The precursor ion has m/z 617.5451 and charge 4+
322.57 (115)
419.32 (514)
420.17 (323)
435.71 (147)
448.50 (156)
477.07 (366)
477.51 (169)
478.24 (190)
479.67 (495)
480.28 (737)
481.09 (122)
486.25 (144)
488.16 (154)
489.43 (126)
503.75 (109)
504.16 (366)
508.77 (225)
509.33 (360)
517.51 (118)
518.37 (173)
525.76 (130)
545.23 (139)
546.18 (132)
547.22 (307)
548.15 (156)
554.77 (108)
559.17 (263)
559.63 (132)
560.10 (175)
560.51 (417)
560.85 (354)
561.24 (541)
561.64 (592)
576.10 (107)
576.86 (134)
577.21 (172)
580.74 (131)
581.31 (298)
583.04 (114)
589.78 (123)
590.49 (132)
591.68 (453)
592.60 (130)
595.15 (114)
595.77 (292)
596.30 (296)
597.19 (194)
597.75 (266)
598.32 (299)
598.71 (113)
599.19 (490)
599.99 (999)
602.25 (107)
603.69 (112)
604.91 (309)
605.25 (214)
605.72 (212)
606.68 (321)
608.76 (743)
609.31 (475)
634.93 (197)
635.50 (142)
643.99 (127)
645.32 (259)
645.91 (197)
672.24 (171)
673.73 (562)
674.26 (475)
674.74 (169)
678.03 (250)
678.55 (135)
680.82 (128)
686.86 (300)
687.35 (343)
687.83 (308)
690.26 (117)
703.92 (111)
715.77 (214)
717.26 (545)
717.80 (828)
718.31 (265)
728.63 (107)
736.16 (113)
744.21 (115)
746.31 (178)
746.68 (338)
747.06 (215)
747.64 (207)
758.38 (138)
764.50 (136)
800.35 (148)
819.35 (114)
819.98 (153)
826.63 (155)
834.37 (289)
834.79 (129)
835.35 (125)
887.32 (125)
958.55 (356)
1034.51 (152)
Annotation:
419.32,y3
547.22,y4
958.55,y8
645.32,y11++
673.73,y12++
717.80,y13++
834.37,y15++
488.16,b5
559.17,b6
672.24,b7
800.35,b8
887.32,b9
1034.51,b10
561.64,b11++
589.78,b12++
Ranked matches:
#1 SAAEEALQSFSGVTMPNAEQPFR (99%)
Modifications: none; Molecular formula: C106H163N29O37S; Calculated mass: 2466.1485 Da; Precursor error: +1.1 ppm; Bond coverage: 11 of 22; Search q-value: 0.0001; Precursor neutral mass: 2466.151 Da; Residues the ladder does not order: S1-E5, V13-M15, P16-E19, P21-R23

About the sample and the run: The sample originates from Arabidopsis thaliana. Recorded for this sample: strain: Col-0; material: seedlings; time: 12 days growth; extract: Strep-Tactin affinity purification of TST-AGO1 complexes. Proteins were cut into peptides with trypsin. Measured on Orbitrap Fusion (CID). Low-resolution MS/MS; allow 0.5 m/z on fragment masses.